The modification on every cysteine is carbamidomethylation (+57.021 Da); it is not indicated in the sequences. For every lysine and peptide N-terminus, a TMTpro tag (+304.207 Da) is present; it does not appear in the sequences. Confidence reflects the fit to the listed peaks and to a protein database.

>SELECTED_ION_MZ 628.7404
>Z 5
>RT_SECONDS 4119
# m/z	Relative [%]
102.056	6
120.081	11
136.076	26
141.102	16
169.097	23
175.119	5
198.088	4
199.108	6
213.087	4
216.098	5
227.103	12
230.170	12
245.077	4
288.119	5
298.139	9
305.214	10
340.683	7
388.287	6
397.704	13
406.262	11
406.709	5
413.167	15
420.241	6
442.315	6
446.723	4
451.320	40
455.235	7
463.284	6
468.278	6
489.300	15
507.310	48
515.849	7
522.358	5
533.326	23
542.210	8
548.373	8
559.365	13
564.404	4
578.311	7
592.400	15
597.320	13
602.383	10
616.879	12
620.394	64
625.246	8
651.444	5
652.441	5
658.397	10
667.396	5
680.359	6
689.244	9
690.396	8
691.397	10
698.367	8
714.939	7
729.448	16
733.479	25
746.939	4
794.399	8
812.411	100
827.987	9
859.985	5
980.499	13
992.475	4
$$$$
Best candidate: TTILPAEDEM(ox)PEIM(ox)DSFKK - 99%
Modifications: oxidation on M10 and oxidation on M14
Elemental formula: C120[13C]21H230N24[15N]6O44S2
Monoisotopic mass: 3138.6650 Da
Explained intensity: 47%
Backbone bonds with an ion: 12 of 18
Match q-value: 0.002
Residues the ladder does not order: P5-M10, P11-E12
Fragment ions: E immonium = 102.056 | F immonium = 120.081 | internal-PAE = 298.139 | cleaved tag = 305.214 | b1 = 406.262 | internal-PAED = 413.167 | y2^2+ = 442.315 | y1 = 451.320 | b2-18 = 489.300 | b2 = 507.310 | y3^2+ = 515.849 | internal-PAEDE = 542.210 | y4^2+ = 559.365 | a3 = 592.400 | b3-18 = 602.383 | y5^2+ = 616.879 | b3 = 620.394 | y6-64^2+ = 658.397 | internal-PAEDEM(ox) = 689.244 | y6^2+ = 690.396 | y7-64^2+ = 714.939 | b4 = 733.479 | y7^2+ = 746.939 | y9-64^2+ = 827.987 | y9^2+ = 859.985

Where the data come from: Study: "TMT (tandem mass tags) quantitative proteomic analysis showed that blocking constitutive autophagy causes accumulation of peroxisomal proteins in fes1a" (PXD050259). Organism of origin: Arabidopsis thaliana. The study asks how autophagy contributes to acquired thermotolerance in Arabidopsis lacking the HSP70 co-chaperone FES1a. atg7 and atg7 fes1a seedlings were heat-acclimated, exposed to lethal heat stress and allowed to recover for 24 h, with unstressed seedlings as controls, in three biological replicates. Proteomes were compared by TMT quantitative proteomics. Recorded for this sample: material: seedlings; medium: MS solid medium. Proteins were proteolysed with trypsin. MS instrument: Q Exactive HF | fragmentation: HCD.